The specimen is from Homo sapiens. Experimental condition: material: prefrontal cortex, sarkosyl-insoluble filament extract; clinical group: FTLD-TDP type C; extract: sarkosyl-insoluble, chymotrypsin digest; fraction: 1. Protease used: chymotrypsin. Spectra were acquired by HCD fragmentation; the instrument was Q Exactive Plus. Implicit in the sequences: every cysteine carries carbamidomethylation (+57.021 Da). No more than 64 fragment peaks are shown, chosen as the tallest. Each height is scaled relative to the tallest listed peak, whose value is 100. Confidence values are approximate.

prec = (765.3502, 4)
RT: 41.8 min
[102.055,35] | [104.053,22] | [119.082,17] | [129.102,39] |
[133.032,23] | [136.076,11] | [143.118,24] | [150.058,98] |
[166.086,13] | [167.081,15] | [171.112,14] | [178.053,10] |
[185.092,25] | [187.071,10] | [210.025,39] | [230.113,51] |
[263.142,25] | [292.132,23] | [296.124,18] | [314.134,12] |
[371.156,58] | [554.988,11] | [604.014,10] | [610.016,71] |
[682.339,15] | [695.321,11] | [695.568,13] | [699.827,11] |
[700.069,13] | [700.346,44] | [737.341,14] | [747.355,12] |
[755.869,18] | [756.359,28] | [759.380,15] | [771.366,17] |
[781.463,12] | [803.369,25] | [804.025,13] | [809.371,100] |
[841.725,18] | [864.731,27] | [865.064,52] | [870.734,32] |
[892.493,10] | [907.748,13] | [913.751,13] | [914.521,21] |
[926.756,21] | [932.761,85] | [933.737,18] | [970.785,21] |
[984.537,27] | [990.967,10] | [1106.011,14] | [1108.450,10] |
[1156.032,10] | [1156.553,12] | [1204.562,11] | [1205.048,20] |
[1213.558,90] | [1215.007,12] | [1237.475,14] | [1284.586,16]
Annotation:
- y1, 150.058
- y2, 263.142
- b2, 230.113
- b12^2, 759.380
- b18^3, 737.341
- b19^2, 1156.032
- b20^2, 1213.558
- b20^3, 809.371
- b21^3, 841.725
- b22^3, 870.734
- b23^3, 913.751
- b24^3, 932.761
- b20-H2O^2, 1204.562
- b20-NH3^2, 1205.048
- TDP-H2O internal, 296.124
- TDP internal, 314.134
- PSEG internal, 371.156
- imm E, 102.055
- imm M, 104.053
- imm Y, 136.076
Sequence: TQVEKECKEKEKPSYDTETDPSEGLM (prob. 90%)
Elemental formula: C127H204N32O51S2; Error: -2.5 ppm; Share of listed intensity explained: 46%; Cleavages seen: 10 of 25; Peptide ends: one end was not made by the enzyme